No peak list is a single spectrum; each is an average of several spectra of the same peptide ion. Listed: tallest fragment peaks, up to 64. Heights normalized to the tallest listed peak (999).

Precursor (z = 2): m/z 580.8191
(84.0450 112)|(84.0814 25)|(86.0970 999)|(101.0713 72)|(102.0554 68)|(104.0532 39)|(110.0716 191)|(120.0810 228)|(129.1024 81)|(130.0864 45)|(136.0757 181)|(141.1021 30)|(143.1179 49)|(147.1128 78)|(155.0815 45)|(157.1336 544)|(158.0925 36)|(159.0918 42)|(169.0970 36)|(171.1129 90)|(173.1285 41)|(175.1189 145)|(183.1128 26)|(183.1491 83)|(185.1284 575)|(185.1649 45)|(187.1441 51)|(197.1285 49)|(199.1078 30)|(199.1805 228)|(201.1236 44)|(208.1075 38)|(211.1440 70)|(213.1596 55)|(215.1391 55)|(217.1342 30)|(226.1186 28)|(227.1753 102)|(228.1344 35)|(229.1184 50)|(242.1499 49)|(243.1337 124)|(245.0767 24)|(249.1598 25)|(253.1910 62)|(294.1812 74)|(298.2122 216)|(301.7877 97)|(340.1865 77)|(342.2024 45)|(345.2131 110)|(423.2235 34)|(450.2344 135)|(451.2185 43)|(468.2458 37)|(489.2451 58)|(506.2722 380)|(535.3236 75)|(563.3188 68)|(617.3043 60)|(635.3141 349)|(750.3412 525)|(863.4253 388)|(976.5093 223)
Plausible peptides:
#1 ALLLDEPFSR (secure)
PTMs: none
Monoisotopic mass: 1159.6237 Da
Matched intensity: 67%
Taxon: Escherichia coli
Peak assignments: 175.1189 y1 | 506.2722 y4 | 635.3141 y5 | 750.3412 y6 | 863.4253 y7 | 976.5093 y8 | 185.1284 b2 | 298.2122 b3 | 158.0925 y1-NH3 | 489.2451 y4-NH3 | 617.3043 y5-H2O | 157.1336 a2 | 199.1805 int LL-CO | 201.1236 int LD-CO | 227.1753 int LL | 229.1184 int LD | 245.0767 int DE | 342.2024 int LLD | 84.0450 imm(E-H2O) | 86.0970 imm(L/I) | 102.0554 imm(E) | 120.0810 imm(F)

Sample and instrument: Sampled organism(s): Escherichia coli. Tandem mass spectra were obtained by HCD.